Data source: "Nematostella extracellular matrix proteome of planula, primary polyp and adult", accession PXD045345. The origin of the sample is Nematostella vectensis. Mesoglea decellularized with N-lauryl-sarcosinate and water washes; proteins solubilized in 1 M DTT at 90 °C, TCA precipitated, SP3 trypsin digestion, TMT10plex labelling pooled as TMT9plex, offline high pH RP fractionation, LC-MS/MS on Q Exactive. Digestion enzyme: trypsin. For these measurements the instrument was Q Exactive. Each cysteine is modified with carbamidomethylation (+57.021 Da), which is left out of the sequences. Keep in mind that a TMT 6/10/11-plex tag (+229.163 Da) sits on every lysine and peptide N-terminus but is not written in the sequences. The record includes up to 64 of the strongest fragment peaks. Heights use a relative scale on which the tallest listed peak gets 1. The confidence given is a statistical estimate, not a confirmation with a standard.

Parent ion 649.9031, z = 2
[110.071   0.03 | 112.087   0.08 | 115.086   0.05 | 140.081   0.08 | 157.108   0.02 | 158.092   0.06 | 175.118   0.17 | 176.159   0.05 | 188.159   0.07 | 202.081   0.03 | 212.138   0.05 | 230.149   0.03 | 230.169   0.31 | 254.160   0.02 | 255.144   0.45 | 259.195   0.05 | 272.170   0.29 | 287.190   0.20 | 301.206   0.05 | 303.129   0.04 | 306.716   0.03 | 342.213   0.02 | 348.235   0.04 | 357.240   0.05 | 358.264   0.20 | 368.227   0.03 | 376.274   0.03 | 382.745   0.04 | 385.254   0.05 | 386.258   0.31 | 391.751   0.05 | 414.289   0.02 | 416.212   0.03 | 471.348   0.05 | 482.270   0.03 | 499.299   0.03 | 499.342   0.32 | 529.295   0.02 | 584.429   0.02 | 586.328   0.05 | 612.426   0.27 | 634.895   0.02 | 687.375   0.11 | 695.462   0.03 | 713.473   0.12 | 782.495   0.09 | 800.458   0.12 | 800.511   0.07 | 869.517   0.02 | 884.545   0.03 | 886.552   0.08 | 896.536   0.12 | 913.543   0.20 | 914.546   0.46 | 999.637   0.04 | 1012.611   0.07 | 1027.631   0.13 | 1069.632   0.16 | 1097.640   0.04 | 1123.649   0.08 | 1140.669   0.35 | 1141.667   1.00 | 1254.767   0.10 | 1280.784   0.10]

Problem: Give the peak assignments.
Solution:
112.087 → imm(R-NH3)
157.108 → y1-H2O
158.092 → y1-NH3
175.118 → y1
202.081 → SN internal
230.169 → tag ion
254.160 → y2-H2O
255.144 → y2-NH3
259.195 → a1
272.170 → y2
287.190 → b1
303.129 → TSN internal
358.264 → a2
368.227 → y3-NH3
385.254 → y3
386.258 → b2
416.212 → ITSN internal
471.348 → a3
482.270 → y4-NH3
499.299 → y4
499.342 → b3
584.429 → a4
586.328 → y5
612.426 → b4
687.375 → y6
695.462 → b5-H2O
713.473 → b5
782.495 → b6-H2O
800.458 → y7
800.511 → b6
886.552 → a7
896.536 → b7-H2O
913.543 → y8
914.546 → b7
999.637 → a8
1012.611 → y9
1027.631 → b8

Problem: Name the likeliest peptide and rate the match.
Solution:
1. GVIITSNIPR (99%)

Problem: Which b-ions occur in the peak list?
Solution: b1, b2, b3, b4, b5, b6, b7 and b8.

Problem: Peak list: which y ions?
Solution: y1, y2, y3, y4, y5, y6, y7, y8 and y9.

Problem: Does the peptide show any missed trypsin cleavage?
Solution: There are none.